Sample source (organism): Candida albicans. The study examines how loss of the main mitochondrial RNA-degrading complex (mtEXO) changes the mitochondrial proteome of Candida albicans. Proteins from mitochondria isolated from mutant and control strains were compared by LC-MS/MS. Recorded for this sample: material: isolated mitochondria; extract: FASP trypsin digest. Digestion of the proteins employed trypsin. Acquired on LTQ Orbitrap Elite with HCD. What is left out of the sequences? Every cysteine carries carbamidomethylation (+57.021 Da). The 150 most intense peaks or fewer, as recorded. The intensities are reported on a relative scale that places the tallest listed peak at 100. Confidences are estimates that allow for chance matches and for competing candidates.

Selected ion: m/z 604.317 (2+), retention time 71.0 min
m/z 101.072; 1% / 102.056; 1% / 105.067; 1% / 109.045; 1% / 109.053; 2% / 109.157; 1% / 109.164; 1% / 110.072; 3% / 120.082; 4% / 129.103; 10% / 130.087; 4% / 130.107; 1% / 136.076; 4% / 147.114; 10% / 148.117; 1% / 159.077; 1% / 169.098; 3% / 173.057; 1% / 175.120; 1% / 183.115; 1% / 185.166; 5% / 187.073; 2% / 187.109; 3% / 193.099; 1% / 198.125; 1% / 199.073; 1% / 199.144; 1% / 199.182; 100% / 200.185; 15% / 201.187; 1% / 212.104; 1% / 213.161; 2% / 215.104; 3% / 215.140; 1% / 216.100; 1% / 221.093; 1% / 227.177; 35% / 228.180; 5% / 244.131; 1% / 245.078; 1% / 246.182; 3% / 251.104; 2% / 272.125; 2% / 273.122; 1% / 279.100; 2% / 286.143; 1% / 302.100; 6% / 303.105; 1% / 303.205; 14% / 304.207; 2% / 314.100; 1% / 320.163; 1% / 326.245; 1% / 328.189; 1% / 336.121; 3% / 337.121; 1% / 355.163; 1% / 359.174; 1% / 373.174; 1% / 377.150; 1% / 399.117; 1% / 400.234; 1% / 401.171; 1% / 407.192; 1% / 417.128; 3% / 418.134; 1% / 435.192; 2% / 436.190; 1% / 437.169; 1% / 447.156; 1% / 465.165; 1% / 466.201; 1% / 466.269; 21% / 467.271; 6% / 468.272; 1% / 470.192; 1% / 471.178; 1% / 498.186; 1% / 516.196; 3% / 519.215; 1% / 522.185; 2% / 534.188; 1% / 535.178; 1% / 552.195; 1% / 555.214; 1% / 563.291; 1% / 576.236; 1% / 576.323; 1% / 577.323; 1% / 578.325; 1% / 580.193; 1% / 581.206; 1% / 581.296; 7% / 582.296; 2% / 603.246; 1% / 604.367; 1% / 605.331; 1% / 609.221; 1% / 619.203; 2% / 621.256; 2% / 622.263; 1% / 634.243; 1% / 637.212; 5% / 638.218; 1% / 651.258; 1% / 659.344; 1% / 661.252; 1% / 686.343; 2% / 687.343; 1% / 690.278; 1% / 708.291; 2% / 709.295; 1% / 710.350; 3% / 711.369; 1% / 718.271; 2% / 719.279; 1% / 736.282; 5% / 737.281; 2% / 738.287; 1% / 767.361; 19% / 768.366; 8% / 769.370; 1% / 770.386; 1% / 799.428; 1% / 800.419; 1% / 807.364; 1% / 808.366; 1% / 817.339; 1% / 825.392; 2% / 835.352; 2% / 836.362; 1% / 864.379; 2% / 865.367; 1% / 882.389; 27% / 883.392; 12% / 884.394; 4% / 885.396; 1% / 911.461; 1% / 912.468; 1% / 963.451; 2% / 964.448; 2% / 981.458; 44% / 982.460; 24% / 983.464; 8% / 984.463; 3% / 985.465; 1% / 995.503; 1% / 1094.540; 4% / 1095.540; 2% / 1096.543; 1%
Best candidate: LIVDGEDYGVK
Match confidence: 99%
Molecular formula: C54H86N12O19
Matched intensity: 82%
Bonds covered: 9 of 10
Protein match: Acyl-coenzyme A oxidase (POX1-3, Q5AJD9)
Residues: 212-222
Order not fixed by the main ion series: G5-E6
Ion assignments:
147.11 → y1
246.18 → y2
303.21 → y3
466.27 → y4
581.30 → y5
767.36 → y7
882.39 → y8
981.46 → y9
1094.54 → y10
227.18 → b2
326.25 → b3
129.10 → y1-H2O
130.09 → y1-NH3
563.29 → y5-H2O
864.38 → y8-H2O
865.37 → y8-NH3
963.45 → y9-H2O
199.18 → a2
159.08 → int. GE-CO
173.06 → int. DG
185.17 → int. IV-CO
187.07 → int. GE
187.11 → int. VD-CO
193.10 → int. YG-CO
213.16 → int. IV
215.10 → int. VD
221.09 → int. YG
245.08 → int. ED
251.10 → int. DY-CO
272.13 → int. VDG
279.10 → int. DY
302.10 → int. DGE
320.16 → int. YGV
328.19 → int. IVD
336.12 → int. DYG
401.17 → int. VDGE
417.13 → int. DGED
435.19 → int. DYGV
465.17 → int. GEDY
102.06 → immonium E
136.08 → immonium Y
130.11 → y1-H2O 13C
148.12 → y1 13C
200.19 → a2 13C
201.19 → a2 13C2
228.18 → b2 13C
303.11 → int. DGE 13C
304.21 → y3 13C
337.12 → int. DYG 13C
418.13 → int. DGED 13C
467.27 → y4 13C
468.27 → y4 13C2
582.30 → y5 13C
768.37 → y7 13C
769.37 → y7 13C2
883.39 → y8 13C
884.39 → y8 13C2
885.40 → y8 13C3
964.45 → y9-H2O 13C
982.46 → y9 13C
983.46 → y9 13C2
984.46 → y9 13C3
1095.54 → y10 13C
1096.54 → y10 13C2